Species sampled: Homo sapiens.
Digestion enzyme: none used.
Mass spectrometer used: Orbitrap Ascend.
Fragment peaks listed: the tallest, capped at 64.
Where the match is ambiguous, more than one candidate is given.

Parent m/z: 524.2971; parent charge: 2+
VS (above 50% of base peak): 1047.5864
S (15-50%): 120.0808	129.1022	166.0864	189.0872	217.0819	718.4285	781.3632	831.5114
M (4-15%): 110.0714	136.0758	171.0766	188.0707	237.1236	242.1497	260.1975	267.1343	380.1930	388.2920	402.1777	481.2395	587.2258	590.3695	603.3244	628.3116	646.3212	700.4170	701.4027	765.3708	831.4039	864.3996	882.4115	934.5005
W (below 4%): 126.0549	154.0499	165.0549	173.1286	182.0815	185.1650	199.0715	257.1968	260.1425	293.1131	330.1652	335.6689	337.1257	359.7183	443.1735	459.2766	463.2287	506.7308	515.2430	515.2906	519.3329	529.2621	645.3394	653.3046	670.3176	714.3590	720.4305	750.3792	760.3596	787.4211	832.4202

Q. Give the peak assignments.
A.
ion	m/z
p	1047.5864
y7	831.5114
b2	217.0819
a2	189.0872
y6	718.4285
y5	590.3695
y6-NH3	701.4027
y2	260.1975
y3	388.2920
b5	529.2621
b3	330.1652
p-H2O^2	515.2906
AMKK internal	459.2766
y4	519.3329
b2-H2O	199.0715
y6^2	359.7183

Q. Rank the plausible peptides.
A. SEIQAMKKL
Confidence: high, 99%